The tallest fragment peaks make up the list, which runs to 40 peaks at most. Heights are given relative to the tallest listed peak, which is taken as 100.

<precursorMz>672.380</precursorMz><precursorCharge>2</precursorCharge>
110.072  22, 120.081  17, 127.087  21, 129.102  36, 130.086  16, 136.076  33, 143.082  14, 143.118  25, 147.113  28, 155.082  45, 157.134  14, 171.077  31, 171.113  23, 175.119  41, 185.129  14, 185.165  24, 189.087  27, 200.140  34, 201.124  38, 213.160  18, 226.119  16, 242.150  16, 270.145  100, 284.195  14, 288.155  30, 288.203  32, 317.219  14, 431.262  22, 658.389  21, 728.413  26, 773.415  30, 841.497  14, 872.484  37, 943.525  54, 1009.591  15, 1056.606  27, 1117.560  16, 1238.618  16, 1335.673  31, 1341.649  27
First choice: STVLAVDNLNGLK
Reliability: confident
PTMs: none | Elemental formula: C58H102N16O20 | Backbone bonds with an ion: 9 of 12 | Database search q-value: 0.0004 | Taxon: Spodoptera frugiperda | Residues whose order the peaks leave open: S1-T2, N8-L9, G11-L12
Fragment matches:
- 129.102: y1-H2O
- 130.086: y1-NH3
- 143.118: int(AV-CO)
- 147.113: y1
- 157.134: int(LA-CO)
- 171.077: b2-H2O
- 171.113: int(AV)
- 185.129: int(LA)
- 185.165: int(VL-CO)
- 189.087: b2
- 201.124: int(TV)
- 213.160: int(VL)
- 270.145: b3-H2O
- 284.195: int(VLA)
- 288.155: b3
- 317.219: y3
- 431.262: y4
- 658.389: y6
- 773.415: y7
- 872.484: y8
- 943.525: y9
- 1056.606: y10

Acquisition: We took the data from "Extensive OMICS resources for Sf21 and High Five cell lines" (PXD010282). Species in the dataset: Spodoptera frugiperda and Trichoplusia ni. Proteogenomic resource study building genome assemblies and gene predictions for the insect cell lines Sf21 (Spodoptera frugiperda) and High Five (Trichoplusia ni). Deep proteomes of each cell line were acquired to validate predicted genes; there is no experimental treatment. Enzyme: trypsin. Charge deconvolution was applied to those fragments whose charge was readable.